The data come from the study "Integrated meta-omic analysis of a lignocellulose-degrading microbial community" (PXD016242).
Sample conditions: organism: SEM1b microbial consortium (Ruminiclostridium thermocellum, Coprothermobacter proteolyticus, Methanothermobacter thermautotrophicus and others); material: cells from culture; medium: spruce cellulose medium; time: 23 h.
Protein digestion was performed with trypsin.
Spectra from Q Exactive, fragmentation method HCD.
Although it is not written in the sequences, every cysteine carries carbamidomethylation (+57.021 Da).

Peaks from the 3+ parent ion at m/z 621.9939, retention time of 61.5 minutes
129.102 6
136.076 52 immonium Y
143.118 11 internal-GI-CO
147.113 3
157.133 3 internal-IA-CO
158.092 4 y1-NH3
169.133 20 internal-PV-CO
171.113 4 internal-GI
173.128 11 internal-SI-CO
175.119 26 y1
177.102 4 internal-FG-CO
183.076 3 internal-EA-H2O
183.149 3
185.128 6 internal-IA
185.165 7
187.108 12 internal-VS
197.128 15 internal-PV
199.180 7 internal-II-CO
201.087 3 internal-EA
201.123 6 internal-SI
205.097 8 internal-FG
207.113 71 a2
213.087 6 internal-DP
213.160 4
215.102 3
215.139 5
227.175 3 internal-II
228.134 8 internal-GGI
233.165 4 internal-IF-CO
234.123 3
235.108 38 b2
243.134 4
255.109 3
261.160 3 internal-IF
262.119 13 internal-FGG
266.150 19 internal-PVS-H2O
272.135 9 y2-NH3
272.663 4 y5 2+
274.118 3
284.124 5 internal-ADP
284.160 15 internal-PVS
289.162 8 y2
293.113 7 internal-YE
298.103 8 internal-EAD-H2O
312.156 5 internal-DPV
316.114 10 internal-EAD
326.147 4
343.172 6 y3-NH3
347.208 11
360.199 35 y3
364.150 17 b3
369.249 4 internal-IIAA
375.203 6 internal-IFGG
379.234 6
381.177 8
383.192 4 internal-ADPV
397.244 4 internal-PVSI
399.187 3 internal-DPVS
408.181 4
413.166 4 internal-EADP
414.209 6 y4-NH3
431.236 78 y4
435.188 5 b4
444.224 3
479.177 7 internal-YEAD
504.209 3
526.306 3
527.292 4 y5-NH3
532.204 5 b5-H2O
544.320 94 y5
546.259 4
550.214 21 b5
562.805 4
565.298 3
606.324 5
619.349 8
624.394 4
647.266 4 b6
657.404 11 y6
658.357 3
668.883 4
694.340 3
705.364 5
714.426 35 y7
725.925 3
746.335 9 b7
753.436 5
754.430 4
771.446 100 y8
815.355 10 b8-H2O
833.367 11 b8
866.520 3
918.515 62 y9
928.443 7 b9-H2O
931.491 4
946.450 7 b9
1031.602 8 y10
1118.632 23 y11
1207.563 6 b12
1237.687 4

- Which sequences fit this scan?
    AYEADPVSIFGGIIAANR, 99%

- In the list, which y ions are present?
  y1, y2, y3, y4, y5, y6, y7, y8, y9, y10 and y11.

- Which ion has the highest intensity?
  m/z 771.446 is assigned as y8, that is, the last 8 residues (GGIIAANR), charge 1+.

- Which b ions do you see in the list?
  b2, b3, b4, b5, b6, b7, b8, b9 and b12.

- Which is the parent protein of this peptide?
  Bifunctional purine biosynthesis protein PurH (purH, A3DEU9, Acetivibrio thermocellus), residues 294 to 311.